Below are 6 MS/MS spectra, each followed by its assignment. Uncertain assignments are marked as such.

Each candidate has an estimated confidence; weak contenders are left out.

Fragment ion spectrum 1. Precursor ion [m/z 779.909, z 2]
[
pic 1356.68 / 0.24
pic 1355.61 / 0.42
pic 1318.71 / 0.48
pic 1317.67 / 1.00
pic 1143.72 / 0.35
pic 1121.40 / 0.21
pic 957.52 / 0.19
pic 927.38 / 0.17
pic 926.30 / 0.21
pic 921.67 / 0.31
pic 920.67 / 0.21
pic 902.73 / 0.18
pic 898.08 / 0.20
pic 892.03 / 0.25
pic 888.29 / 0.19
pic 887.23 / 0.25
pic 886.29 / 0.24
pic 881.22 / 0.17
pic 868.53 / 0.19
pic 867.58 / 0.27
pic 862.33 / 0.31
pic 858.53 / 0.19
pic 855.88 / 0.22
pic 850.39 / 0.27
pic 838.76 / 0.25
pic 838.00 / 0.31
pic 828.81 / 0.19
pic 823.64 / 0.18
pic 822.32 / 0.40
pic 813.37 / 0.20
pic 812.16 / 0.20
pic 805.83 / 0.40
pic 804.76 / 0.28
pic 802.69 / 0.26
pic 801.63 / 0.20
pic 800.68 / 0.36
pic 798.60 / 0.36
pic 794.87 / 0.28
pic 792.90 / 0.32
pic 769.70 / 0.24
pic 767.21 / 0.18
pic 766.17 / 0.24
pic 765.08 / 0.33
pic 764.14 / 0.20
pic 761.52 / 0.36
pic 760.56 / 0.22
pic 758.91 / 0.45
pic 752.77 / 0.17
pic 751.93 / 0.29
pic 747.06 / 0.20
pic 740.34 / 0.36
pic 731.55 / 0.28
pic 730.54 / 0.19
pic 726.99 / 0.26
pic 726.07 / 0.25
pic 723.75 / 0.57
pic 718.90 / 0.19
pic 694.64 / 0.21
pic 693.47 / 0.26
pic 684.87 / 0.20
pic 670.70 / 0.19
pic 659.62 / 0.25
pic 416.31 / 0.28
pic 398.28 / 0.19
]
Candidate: (ac)-AKPVSIEVYNPN(deam)GK, 0.98
Assignments: y4 = 416.31, y6 = 693.47, y8 = 921.67, y12 = 1317.67, y12++ = 659.62, y13++ = 723.75, b10 = 1143.72, b12 = 1355.61, y4-H2O = 398.28, y12 13C = 1318.71, b12 13C = 1356.68

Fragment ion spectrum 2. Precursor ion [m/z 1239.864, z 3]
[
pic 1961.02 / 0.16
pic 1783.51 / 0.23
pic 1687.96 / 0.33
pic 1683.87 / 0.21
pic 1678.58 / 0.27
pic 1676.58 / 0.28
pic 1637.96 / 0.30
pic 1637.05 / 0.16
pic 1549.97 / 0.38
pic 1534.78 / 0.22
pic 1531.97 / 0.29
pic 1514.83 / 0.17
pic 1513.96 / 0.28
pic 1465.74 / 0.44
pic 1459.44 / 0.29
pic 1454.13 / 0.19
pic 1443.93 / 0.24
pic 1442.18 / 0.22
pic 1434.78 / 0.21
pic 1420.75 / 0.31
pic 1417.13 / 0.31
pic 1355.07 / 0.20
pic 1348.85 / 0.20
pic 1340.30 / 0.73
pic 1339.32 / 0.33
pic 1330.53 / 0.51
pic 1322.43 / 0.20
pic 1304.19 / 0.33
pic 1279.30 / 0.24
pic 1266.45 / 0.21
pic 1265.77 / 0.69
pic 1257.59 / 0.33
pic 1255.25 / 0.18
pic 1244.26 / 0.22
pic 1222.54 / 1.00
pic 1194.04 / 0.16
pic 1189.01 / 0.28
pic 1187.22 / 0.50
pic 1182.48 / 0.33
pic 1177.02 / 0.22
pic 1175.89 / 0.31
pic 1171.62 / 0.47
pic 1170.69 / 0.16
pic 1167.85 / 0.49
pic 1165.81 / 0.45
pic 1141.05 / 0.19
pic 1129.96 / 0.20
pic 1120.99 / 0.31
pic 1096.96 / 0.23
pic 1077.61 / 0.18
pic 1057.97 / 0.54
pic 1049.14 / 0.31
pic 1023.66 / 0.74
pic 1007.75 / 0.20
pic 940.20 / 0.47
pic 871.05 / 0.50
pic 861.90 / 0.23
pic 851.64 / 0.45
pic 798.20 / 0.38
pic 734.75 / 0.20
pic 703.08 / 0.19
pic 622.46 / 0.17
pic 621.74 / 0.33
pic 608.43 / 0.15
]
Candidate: no peptide assigned

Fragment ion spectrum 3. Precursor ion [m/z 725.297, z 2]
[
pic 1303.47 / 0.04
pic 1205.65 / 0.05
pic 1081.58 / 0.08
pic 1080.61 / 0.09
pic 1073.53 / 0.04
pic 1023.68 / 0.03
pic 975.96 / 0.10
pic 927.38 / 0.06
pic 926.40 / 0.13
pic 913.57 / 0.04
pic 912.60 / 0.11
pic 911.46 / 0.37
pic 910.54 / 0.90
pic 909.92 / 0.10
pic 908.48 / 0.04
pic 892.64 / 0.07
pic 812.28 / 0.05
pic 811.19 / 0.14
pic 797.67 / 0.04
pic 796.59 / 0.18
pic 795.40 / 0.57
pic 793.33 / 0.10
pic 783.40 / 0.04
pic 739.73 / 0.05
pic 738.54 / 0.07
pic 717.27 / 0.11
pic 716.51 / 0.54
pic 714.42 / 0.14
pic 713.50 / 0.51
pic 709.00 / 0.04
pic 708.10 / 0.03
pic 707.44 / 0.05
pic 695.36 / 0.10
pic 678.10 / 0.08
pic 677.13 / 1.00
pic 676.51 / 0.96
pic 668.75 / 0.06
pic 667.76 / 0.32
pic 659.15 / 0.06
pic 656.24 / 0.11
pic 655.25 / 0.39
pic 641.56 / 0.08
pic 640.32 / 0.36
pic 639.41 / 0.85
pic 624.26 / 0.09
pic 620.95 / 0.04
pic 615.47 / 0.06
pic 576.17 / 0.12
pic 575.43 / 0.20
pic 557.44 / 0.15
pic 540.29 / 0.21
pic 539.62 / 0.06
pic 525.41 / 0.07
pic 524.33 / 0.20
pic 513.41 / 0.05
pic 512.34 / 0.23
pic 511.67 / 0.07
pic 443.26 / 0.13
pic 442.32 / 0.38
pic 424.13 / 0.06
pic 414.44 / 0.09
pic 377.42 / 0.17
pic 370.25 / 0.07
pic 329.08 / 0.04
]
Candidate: SDS(ph)GIN(deam)GVDFTEK, 0.90; alternatively S(ph)DSGIN(deam)GVDFTEK, 0.10
Assignments (best match): y3 = 377.42, y4 = 524.33, y5 = 639.41, y6 = 738.54, y7 = 795.40, y8 = 910.54, y9 = 1023.68, y10 = 1080.61, y11++ = 624.26, b5 = 540.29, b6 = 655.25, b9 = 926.40, b10 = 1073.53, b12 = 1303.47, y11-H3PO4++ = 575.43, b4-H3PO4 = 329.08, b5-H3PO4 = 442.32, b6-H3PO4 = 557.44, b7-NH3 = 695.36, b8-H3PO4 = 713.50, b8-H2O = 793.33, b9-H2O = 908.48, b12-H3PO4 = 1205.65, a8 = 783.40, y9++ or a5 = 512.34, p-H3PO4++ = 676.51, p-H2O++ = 716.51, b5-H3PO4 13C = 443.26, y4 13C = 525.41, y5 13C = 640.32, b6 13C = 656.24, b8-H3PO4 13C = 714.42, y7 13C = 796.59, y8 13C = 911.46, b9 13C = 927.38

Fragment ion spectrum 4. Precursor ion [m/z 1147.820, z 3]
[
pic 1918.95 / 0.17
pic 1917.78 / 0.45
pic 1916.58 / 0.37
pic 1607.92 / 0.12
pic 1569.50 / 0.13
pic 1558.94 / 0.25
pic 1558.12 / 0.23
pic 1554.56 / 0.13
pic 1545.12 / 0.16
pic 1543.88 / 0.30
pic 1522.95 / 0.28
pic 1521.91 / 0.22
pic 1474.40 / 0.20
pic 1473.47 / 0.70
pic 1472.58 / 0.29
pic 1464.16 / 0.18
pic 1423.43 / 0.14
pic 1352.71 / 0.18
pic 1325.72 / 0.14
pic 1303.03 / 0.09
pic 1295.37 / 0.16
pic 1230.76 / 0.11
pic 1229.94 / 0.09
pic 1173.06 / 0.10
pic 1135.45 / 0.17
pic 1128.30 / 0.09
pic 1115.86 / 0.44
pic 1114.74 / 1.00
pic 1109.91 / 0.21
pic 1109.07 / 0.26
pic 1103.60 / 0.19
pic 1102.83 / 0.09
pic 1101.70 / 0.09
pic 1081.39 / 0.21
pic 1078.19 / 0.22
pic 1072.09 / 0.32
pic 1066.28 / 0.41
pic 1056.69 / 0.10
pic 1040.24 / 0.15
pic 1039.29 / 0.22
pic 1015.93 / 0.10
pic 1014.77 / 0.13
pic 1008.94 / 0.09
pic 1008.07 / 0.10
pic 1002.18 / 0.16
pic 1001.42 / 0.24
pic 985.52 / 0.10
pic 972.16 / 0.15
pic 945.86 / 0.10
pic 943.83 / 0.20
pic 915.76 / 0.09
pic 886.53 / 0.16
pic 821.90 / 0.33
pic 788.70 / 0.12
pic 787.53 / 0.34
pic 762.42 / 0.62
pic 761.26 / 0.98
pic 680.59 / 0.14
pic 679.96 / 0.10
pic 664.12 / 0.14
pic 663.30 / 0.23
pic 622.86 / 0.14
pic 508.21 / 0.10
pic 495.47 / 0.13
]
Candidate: unidentified

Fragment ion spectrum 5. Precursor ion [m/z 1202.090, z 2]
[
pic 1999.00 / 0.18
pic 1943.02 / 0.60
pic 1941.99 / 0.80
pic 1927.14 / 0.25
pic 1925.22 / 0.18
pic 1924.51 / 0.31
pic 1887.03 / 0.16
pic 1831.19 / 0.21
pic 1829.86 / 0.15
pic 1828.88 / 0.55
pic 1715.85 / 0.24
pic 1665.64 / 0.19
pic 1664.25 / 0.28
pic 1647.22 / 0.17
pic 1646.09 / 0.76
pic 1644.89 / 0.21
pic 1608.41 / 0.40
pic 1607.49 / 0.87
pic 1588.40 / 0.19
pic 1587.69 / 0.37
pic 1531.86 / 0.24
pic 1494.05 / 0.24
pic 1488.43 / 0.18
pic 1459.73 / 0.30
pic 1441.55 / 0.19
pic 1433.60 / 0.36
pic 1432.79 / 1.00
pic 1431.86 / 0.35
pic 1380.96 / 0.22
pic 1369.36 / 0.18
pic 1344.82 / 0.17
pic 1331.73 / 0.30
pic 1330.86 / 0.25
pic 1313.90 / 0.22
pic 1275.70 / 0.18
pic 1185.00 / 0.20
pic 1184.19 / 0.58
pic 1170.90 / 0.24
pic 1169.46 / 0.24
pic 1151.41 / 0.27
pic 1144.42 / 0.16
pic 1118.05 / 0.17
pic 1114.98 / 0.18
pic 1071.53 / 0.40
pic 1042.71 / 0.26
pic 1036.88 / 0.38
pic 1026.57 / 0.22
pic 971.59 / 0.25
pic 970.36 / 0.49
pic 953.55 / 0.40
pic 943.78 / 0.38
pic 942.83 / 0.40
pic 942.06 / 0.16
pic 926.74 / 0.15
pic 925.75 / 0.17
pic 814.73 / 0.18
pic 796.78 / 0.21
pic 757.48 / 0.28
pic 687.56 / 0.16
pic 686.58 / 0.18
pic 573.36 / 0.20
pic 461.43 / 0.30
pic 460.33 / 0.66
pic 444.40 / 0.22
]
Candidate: unidentified

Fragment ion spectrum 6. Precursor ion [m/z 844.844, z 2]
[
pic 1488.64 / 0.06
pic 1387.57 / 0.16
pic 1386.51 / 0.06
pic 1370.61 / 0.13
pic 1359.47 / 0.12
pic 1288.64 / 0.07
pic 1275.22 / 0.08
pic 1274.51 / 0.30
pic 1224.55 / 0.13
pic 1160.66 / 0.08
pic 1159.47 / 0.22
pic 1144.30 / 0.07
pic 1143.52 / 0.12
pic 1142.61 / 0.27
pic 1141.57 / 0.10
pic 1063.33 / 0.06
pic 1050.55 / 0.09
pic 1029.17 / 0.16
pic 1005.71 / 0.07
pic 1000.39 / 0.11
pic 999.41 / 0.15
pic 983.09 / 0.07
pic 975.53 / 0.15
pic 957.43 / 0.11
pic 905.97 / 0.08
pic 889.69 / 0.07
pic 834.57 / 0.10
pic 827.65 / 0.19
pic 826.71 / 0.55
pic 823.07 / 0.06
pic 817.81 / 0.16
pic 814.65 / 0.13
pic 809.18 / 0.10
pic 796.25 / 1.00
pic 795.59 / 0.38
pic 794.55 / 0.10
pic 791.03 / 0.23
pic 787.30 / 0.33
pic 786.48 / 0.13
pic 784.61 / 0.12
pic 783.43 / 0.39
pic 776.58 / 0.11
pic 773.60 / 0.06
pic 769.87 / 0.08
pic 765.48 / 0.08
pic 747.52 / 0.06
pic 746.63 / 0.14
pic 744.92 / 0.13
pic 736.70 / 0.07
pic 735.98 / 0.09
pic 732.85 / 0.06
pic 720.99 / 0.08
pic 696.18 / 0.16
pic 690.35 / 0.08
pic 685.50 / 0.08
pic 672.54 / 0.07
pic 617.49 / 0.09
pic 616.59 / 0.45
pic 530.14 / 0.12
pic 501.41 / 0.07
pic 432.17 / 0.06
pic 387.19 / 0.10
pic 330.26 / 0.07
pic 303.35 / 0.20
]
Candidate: VTTLDC(cam)SES(ph)PSEAGR, 0.90; alternatively VTTLDC(cam)SESPS(ph)EAGR, 0.05
Assignments (best match): y3 = 303.35, y4 = 432.17, y6 = 616.59, y7 = 783.43, y9 = 999.41, y10 = 1159.47, y11 = 1274.51, y12 = 1387.57, y13 = 1488.64, y13++ = 744.92, b6 = 690.35, b12 = 1386.51, y5-H2O = 501.41, y7-H2O = 765.48, y12-NH3 = 1370.61, y13-H2O++ = 735.98, y14-H3PO4++ = 746.63, y14-H2O++ = 786.48, b6-H2O = 672.54, b9-H3PO4 = 975.53, b12-H3PO4 = 1288.64, y7-H3PO4 or y12-H2O++ = 685.50, p-H3PO4++ = 796.25, y6 13C = 617.49, y7 13C = 784.61, y9 13C = 1000.39, y10 13C = 1160.66

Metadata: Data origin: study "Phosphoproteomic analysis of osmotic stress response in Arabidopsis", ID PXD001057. Sample organism: Arabidopsis thaliana. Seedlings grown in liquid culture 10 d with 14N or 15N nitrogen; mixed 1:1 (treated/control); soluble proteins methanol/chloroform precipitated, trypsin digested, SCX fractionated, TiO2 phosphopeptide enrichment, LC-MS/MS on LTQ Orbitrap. Acquired on LTQ Orbitrap. Fragment tolerance: 0.5 m/z.